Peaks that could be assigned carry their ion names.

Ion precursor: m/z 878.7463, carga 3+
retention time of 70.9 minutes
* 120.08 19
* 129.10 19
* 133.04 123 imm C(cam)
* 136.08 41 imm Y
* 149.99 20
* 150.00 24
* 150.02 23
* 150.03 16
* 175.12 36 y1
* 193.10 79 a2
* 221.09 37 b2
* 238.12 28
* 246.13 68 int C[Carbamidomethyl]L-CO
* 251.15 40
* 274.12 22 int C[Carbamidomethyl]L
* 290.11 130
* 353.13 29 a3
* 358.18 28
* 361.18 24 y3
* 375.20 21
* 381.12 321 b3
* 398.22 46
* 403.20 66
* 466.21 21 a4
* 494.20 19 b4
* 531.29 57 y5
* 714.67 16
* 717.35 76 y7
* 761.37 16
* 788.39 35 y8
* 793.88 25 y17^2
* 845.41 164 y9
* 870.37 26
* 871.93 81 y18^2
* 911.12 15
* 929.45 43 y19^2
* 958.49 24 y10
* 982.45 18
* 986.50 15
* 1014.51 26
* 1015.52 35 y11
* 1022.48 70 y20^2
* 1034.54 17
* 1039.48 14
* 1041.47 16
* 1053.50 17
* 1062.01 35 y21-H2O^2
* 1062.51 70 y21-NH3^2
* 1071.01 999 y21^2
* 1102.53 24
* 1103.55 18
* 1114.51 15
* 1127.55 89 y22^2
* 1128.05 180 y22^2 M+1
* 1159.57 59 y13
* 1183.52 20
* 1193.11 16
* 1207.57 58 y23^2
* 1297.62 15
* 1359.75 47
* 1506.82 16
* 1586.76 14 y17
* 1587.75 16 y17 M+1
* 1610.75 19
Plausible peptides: {"GYC[Carbamidomethyl]LPWDRPC[Carbamidomethyl]GLGSGLGAGEGLGER": "very strong"}
Mods: carbamidomethylation on C3 and carbamidomethylation on C10
Molecular formula: C112H172N34O36S2
Theoretical neutral mass: 2633.2115 Da
Error: +2.1 ppm
Explained intensity: 77%
Bonds covered: 16 of 24
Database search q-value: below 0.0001
Protein: Low-density lipoprotein receptor-related protein 10 (LRP10, Q7Z4F1)
Protein positions: 306-330
Species: Homo sapiens
Neutral mass: 2633.217 Da

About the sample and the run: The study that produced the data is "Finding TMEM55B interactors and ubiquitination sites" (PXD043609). Derived from Homo sapiens. Sample conditions: strain: U2OS; material: cells; genotype: overexpression of TMEM55B-GFP; extract: GFP immunoprecipitation, gel bands. Enzyme: trypsin. The peptide ions were fragmented by HCD; the mass spectrometer was Orbitrap Fusion Lumos.